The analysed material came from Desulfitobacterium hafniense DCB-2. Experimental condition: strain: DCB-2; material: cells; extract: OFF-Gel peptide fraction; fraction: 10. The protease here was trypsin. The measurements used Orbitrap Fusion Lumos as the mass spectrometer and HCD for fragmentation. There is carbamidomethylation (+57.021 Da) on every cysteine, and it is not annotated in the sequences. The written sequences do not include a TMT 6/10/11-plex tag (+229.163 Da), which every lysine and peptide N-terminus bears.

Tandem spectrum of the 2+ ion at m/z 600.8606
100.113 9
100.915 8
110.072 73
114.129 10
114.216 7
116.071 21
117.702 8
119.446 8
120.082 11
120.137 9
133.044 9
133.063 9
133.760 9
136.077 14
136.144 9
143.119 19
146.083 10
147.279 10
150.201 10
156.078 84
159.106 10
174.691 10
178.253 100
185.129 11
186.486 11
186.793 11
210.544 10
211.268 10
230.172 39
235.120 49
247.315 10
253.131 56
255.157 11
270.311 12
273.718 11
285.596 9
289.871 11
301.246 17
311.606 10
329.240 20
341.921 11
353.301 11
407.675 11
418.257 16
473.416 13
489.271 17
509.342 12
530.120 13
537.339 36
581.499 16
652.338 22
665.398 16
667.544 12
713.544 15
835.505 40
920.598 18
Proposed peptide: VAHQLGIPH
Assignment confidence: 99%
Monoisotopic mass: 1199.6978 Da | Bonds covered: 6 of 8 | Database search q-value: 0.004 | Source protein: tRNA-specific 2-thiouridylase MnmA (mnmA, Q24US9) | Residues: 64-72 | Species: Desulfitobacterium hafniense | Stretches of unproven order: A2-H3, L5-G6
Matched peaks: {"H immonium": 110.072, "y1": 156.078, "whole tag": 230.172, "y2-H2O": 235.120, "y2": 253.131, "a1": 301.246, "b1": 329.240, "b6++": 418.257, "a3": 509.342, "b3": 537.339, "b4": 665.398, "b6": 835.505}